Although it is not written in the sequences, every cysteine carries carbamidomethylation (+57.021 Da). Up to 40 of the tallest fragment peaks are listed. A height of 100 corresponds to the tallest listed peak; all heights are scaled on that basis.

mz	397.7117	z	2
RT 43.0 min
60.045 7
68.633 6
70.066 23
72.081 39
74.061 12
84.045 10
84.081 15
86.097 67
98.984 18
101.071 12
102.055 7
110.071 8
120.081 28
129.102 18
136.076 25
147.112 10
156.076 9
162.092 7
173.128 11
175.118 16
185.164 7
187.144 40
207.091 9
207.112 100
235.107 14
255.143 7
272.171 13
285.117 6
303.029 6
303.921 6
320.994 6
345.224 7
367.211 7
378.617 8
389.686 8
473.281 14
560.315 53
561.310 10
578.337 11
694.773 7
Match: SFSGALGR
Confidence: firm
Modified residues: none
Chemical formula: C34H55N11O11
Calculated mass: 793.4083 Da
Matched intensity: 45%
Cleavages seen: 4 of 7
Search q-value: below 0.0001
Source protein: Isopentenyl-diphosphate delta-isomerase (fni, A0ABN3ZF24)
Protein positions: 162-169
Order not shown by the fragments: S1-F2, G4-A5, L6-G7
Matched peaks:
y1: 175.12
y3: 345.22
y5: 473.28
y6: 560.32
b2: 235.11
a1: 60.05
a2: 207.11
imm L/I: 86.10
imm F: 120.08

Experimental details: Sample organism: Bacillus atrophaeus ATCC 9372. Sample conditions: strain: ATCC 9372; material: spores; extract: SDS-PAGE single band, trypsin digest. Proteolysis was carried out with trypsin. Analysis was carried out on Q Exactive HF.